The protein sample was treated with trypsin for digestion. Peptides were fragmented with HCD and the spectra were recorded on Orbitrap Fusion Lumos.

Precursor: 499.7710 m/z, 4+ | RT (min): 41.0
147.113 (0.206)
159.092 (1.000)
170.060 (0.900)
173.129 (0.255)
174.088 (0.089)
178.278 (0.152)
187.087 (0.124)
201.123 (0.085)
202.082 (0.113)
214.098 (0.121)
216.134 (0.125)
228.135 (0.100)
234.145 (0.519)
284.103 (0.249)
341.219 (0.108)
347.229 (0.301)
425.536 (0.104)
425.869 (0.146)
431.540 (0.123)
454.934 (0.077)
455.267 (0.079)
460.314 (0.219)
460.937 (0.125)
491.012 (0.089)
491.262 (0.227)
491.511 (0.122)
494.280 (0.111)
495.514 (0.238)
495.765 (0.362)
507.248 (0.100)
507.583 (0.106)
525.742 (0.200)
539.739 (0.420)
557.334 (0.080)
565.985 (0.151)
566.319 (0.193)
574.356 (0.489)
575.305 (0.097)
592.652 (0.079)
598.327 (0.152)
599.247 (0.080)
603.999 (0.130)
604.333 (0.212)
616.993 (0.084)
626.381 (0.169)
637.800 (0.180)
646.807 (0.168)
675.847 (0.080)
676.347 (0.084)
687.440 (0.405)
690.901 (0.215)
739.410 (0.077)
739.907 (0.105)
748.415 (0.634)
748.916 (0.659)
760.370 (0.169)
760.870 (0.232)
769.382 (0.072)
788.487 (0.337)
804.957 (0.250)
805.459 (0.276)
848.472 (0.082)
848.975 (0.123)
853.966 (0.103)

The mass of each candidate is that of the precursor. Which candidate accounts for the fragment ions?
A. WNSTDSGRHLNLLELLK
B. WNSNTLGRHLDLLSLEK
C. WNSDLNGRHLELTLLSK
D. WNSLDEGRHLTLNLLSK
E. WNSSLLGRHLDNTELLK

Selected: D, WNSLDEGRHLTLNLLSK. Totals of matched b and y ions: 5 for A, 5 for B, 10 for C, 15 for D and 5 for E.

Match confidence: very strong, 99%
Interpreted peaks:
147.113 → y1
159.092 → immonium W
173.129 → internal SL-CO
174.088 → internal NS-CO
201.123 → internal SL
202.082 → internal NS
216.134 → y2-H2O
228.135 → internal LN
234.145 → y2
284.103 → b2-NH3
341.219 → internal LNL
347.229 → y3
460.314 → y4
460.937 → y12^3
495.514 → precursor-NH3^4
495.765 → precursor-NH3^4 isotope
539.739 → b9-NH3^2
557.334 → y5-NH3
565.985 → y15^3
566.319 → y15^3 isotope
574.356 → y5
599.247 → b5-NH3
603.999 → y16^3
604.333 → y16^3 isotope
626.381 → y11^2
646.807 → b11-NH3^2
687.440 → y6
690.901 → y12^2
739.410 → y13-H2O^2
739.907 → y13-NH3^2
748.415 → y13^2
748.916 → y13^2 isotope
760.370 → b13-NH3^2
760.870 → b13-NH3^2 isotope
788.487 → y7
804.957 → y14^2
805.459 → y14^2 isotope
848.472 → y15^2
848.975 → y15^2 isotope